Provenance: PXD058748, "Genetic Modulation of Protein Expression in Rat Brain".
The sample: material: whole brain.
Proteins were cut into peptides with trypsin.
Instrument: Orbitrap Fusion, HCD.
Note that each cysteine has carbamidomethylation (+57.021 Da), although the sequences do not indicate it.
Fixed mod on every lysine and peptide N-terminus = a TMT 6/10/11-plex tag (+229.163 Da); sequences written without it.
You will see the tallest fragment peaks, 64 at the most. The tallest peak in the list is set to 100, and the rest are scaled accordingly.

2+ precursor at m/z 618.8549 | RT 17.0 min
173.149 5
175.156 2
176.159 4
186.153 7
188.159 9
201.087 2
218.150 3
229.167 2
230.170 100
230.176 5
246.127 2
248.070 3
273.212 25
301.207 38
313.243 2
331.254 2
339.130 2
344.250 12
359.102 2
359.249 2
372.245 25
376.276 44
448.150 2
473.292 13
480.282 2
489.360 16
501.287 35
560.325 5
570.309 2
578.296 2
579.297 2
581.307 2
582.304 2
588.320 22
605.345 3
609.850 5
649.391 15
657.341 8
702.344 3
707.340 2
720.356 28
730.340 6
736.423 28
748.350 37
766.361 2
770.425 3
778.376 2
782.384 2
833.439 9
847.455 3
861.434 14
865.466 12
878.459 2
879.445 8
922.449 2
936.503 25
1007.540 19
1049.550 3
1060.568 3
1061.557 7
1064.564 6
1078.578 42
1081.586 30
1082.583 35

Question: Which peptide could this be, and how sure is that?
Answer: AAESCIK, 0.99

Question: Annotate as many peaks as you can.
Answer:
mz,ion
201.087,int AE
230.170,cleaved tag
248.070,int SC
273.212,a(1)+
301.207,b(1)+
344.250,a(2)+
359.249,y(1)-NH3+
372.245,b(2)+
376.276,y(1)+
448.150,int AESC
473.292,a(3)+
489.360,y(2)+
501.287,b(3)+
560.325,a(4)+
570.309,b(4)-H2O+
588.320,b(4)+
609.850,p-H2O++
649.391,y(3)+
720.356,a(5)+
730.340,b(5)-H2O+
736.423,y(4)+
748.350,b(5)+
833.439,a(6)+
847.455,y(5)-H2O+
861.434,b(6)+
865.466,y(5)+
936.503,y(6)+

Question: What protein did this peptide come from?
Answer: Cannabinoid receptor 1 (Cnr1, P20272), residues 446 to 452.

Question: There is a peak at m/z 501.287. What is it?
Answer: Ion: b(3)+. m/z: 501.287. Corresponds to the first 3 residues (AAE), charge 1+.